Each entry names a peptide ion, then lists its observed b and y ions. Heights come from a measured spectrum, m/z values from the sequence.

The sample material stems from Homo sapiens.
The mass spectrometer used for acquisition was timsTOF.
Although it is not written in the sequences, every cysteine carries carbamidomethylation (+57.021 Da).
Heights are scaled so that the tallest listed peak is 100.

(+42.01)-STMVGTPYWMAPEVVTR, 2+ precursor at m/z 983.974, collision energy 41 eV
- 276.1666[90] <y2>
- 362.1380[60] <b3>
- 461.2065[100] <b4>
- 518.2279[62] <b5>
- 619.2756[69] <b6>
- 700.3988[73] <y6>
- 716.3284[82] <b7>
- 771.4359[55] <y7>
- 879.3917[77] <b8>
- 902.4764[62] <y8>
- 1065.4709[51] <b9>
- 1088.5558[64] <y9>
- 1251.6190[71] <y10>
- 1267.5486[55] <b11>
- 1348.6719[33] <y11>

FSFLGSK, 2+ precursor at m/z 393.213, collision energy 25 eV
- 234.1448[64] <y2>
- 235.1077[35] <b2>
- 291.1663[100] <y3>
- 404.2504[47] <y4>
- 551.3188[50] <y5>
- 638.3508[79] <y6>
- 639.3137[23] <b6>

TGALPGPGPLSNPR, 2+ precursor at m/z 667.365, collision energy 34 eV
- 230.1135[63] <b3>
- 343.1976[38] <b4>
- 386.2146[52] <y3>
- 497.2718[35] <b6>
- 651.3461[35] <b8>
- 683.3835[51] <y6>
- 740.4050[48] <y7>
- 837.4577[40] <y8>
- 861.4829[27] <b10>
- 894.4792[74] <y9>
- 991.5320[100] <y10>
- 1062.5579[22] <b12>

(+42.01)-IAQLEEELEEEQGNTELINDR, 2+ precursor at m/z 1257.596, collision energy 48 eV
- 290.1459[94] <y2>
- 355.1976[47] <b3>
- 404.1888[100] <y3>
- 517.2729[55] <y4>
- 597.3243[55] <b5>
- 630.3569[90] <y5>
- 726.3668[62] <b6>
- 759.3995[59] <y6>
- 855.4094[23] <b7>
- 860.4472[42] <y7>
- 968.4935[44] <b8>
- 974.4902[20] <y8>
- 1031.5116[52] <y9>
- 1097.5361[21] <b9>
- 1159.5702[39] <y10>
- 1226.5787[23] <b10>
- 1288.6128[63] <y11>
- 1355.6213[63] <b11>
- 1417.6554[41] <y12>
- 1654.7443[26] <b14>

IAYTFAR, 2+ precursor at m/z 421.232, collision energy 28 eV
- 246.1561[8] <y2>
- 393.2245[12] <y3>
- 494.2722[46] <y4>
- 596.3079[8] <b5>
- 657.3355[100] <y5>
- 728.3726[83] <y6>

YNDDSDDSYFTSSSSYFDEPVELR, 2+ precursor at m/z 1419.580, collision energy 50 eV
- 417.2456[37] <y3>
- 516.3140[37] <y4>
- 613.3668[100] <y5>
- 742.4094[42] <y6>
- 857.4363[31] <y7>
- 1004.5048[48] <y8>
- 1167.5681[43] <y9>
- 1323.4647[47] <b11>

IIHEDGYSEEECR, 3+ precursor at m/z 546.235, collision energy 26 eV
- 333.1663[14] <b6 2+>
- 335.1496[16] <y2>
- 364.2343[14] <b3>
- 405.1584[38] <y6 2+>
- 414.6980[28] <b7 2+>
- 458.2140[11] <b8 2+>
- 464.1922[15] <y3>
- 493.2769[5] <b4>
- 593.2348[100] <y4>
- 608.3038[10] <b5>
- 665.3253[22] <b6>
- 705.7650[15] <y11 2+>
- 722.2774[20] <y5>
- 809.3094[18] <y6>
- 828.3887[9] <b7>
- 915.4207[7] <b8>
- 1044.4633[12] <b9>
- 1173.5059[6] <b10>

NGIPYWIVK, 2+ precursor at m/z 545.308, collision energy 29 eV
- 246.1812[50] <y2>
- 285.1557[31] <b3>
- 359.2653[19] <y3>
- 382.2085[67] <b4>
- 545.3446[22] <y4>
- 708.4079[21] <y5>
- 805.4607[100] <y6>
- 918.5447[40] <y7>
- 975.5662[25] <y8>

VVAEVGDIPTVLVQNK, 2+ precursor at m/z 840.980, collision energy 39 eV
- 199.1441[20] <b2>
- 261.1557[19] <y2>
- 270.1812[24] <b3>
- 389.2143[11] <y3>
- 399.2238[70] <b4>
- 488.2827[69] <y4>
- 498.2922[92] <b5>
- 555.3137[27] <b6>
- 601.3668[36] <y5>
- 670.3406[34] <b7>
- 700.4352[12] <y6>
- 783.4247[28] <b8>
- 801.4829[24] <y7>
- 880.4775[21] <b9>
- 898.5356[100] <y8>
- 1011.6197[14] <y9>
- 1080.5935[16] <b11>
- 1126.6466[9] <y10>
- 1183.6681[28] <y11>
- 1193.6776[16] <b12>
- 1282.7366[30] <y12>
- 1292.7460[24] <b13>
- 1411.7792[22] <y13>
- 1482.8163[8] <y14>
- 1534.8475[24] <b15>

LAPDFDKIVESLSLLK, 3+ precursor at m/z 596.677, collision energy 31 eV
- 282.1812[86] <b3>
- 460.3130[56] <y4>
- 660.4291[100] <y6>
- 696.4109[64] <y12 2+>
- 753.9243[65] <y13 2+>
- 789.4716[33] <y7>
- 802.4507[23] <y14 2+>
- 837.9693[82] <y15 2+>
- 888.5400[48] <y8>
- 1001.6241[57] <y9>
- 1129.7191[25] <y10>

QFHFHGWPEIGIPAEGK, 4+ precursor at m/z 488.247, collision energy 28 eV
- 204.1343[79] <y2>
- 251.1370[100] <y5 2+>
- 404.2140[48] <y4>
- 470.7143[69] <b7 2+>
- 501.2668[52] <y5>
- 519.2407[43] <b8 2+>
- 583.7620[45] <b9 2+>
- 614.3508[59] <y6>
- 627.3299[44] <y12 2+>
- 668.8147[69] <b11 2+>
- 754.3420[31] <b6>
- 940.4213[31] <b7>

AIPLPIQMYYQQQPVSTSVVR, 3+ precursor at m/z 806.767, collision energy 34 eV
- 274.1874[71] <y2>
- 395.2653[21] <b4>
- 422.7480[14] <y8 2+>
- 460.2878[26] <y4>
- 486.7773[47] <y9 2+>
- 492.3181[48] <b5>
- 550.8066[64] <y10 2+>
- 605.4021[54] <b6>
- 614.8359[61] <y11 2+>
- 648.3675[80] <y6>
- 733.4607[76] <b7>
- 747.4359[36] <y7>
- 777.8992[61] <y13 2+>
- 843.4194[54] <y14 2+>
- 844.4887[100] <y8>
- 972.5472[32] <y9>
- 1012.5172[71] <y17 2+>
- 1100.6058[46] <y10>
- 1117.5856[53] <y19 2+>
- 1190.6278[20] <b10>
- 1318.6864[23] <b11>

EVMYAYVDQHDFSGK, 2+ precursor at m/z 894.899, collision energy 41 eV
- 291.1663[48] <y3>
- 360.1588[49] <b3>
- 438.2347[24] <y4>
- 523.2221[61] <b4>
- 553.2617[100] <y5>
- 594.2592[35] <b5>
- 690.3206[54] <y6>
- 757.3226[58] <b6>
- 818.3792[45] <y7>
- 856.3909[31] <b7>
- 933.4061[26] <y8>
- 971.4179[23] <b8>
- 1032.4745[48] <y9>
- 1195.5378[78] <y10>
- 1266.5750[48] <y11>
- 1585.6627[35] <b13>